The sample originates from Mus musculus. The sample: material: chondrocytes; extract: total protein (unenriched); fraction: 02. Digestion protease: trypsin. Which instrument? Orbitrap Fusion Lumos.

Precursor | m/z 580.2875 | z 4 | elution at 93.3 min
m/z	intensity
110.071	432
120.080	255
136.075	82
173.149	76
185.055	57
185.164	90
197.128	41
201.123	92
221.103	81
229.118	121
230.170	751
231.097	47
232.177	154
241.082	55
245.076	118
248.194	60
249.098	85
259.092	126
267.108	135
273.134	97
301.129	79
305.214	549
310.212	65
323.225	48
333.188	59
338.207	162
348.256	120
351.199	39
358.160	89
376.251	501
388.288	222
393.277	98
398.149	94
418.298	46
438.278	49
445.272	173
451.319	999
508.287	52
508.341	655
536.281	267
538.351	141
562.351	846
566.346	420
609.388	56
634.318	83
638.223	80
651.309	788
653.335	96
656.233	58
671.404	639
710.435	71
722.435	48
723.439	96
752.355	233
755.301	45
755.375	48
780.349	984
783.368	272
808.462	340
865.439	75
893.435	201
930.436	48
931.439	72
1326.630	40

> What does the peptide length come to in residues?
Length: 14 residues.

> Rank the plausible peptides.
[+304.2071]-AC[+57.0215]DELVEEMEHYGK[+304.2071] [very strong, 99%]

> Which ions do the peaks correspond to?
y1+ (451.319); y2+ (508.341); y3+ (671.404); y4+ (808.462); y8+ (1326.630); b1+ (376.251); b2+ (536.281); b3+ (651.309); b4+ (780.349); b5+ (893.435); a1+ (348.256); a2+ (508.287); a4+ (752.355); a5+ (865.439); int VE-CO (201.123); int VE (229.118); int EE-CO (231.097); int EE-H2O (241.082); int DE (245.076); int EH-H2O (249.098); int EE (259.092); int EH (267.108); int HY-CO (273.134); int HY (301.129); int DEL (358.160); int MEH (398.149); imm(H) (110.071); imm(Y) (136.075); intact tag (305.214)

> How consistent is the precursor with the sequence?
The theoretical m/z is 580.2877, which gives an error of -0.3 ppm.

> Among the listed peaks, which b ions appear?
b1, b2, b3, b4 and b5.

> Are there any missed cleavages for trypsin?
No missed sites.